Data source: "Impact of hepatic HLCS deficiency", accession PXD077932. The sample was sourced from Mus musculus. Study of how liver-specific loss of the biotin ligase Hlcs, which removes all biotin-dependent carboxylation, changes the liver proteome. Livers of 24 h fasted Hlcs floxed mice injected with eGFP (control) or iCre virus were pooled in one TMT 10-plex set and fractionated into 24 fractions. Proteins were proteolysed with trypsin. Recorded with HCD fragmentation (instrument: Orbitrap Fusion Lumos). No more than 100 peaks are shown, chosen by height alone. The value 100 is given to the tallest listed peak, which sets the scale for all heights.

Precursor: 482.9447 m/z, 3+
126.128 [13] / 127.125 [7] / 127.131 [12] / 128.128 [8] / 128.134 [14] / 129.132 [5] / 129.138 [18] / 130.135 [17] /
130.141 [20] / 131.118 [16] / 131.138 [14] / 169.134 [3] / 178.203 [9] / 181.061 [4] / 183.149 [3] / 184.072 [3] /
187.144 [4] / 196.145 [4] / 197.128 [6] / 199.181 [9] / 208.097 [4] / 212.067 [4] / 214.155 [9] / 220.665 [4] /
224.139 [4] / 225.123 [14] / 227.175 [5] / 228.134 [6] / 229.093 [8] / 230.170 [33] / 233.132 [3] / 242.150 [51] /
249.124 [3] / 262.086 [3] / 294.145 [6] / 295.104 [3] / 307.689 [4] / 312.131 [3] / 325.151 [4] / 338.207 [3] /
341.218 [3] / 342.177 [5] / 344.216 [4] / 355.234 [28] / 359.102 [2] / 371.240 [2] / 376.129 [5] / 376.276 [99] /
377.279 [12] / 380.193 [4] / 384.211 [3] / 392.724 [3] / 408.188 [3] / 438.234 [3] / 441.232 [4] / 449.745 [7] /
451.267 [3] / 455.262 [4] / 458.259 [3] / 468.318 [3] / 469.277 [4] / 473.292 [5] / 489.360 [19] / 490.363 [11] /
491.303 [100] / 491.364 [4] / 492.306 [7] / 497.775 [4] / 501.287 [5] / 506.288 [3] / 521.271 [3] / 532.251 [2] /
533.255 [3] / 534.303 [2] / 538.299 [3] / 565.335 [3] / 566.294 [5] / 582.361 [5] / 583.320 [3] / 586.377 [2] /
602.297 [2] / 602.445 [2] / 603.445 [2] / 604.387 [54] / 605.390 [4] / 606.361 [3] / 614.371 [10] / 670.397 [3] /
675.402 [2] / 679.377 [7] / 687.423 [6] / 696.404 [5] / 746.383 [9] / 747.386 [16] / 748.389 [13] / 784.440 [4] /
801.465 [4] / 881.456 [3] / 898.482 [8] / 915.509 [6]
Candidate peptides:
- IQLINNM[Oxidation]LDK[TMT6plex] - 0.99
Modified residues: oxidation on M7 and a TMT 6/10/11-plex tag on K10; Chemical formula: C60[13C]4H112N15[15N]O19S; Theoretical neutral mass: 1445.8115 Da; Bond coverage: 8 of 9; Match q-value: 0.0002; Protein match: Phosphoglycerate kinase 1 (Pgk1, P09411); Position in protein: 221-230; Organism: Mus musculus
Marked peaks: 491.303 [y2], 376.276 [y1], 604.387 [y3], 242.150 [b2], 230.170 [tag ion], 355.234 [b3], 130.141 [reporter], 129.138 [reporter], 130.135 [reporter], 131.138 [reporter], 128.134 [reporter], 225.123 [b2-NH3], 126.128 [reporter], 127.131 [reporter], 377.279 [y1 13C], 199.181 [internal LI-CO], 214.155 [a2], 229.093 [internal NN], 128.128 [reporter], 127.125 [reporter], 679.377 [b6-NH3], 492.306 [y2 13C], 228.134 [internal IN], 687.423 [y4-CH4SO], 915.509 [y6-CH4SO], 129.132 [reporter], 582.361 [b5], 227.175 [internal LI], 696.404 [b6], 473.292 [y2-H2O], 342.177 [internal INN], 376.129 [internal NNM[Oxidation]], 469.277 [internal QLIN], 801.465 [y5-CH4SO], 605.390 [y3 13C], 224.139 [b2-H2O], 455.262 [internal LINN], 468.318 [b4], 341.218 [internal LIN], 565.335 [b5-NH3], 338.207 [b3-NH3], 262.086 [internal NM[Oxidation]], 586.377 [y3-H2O]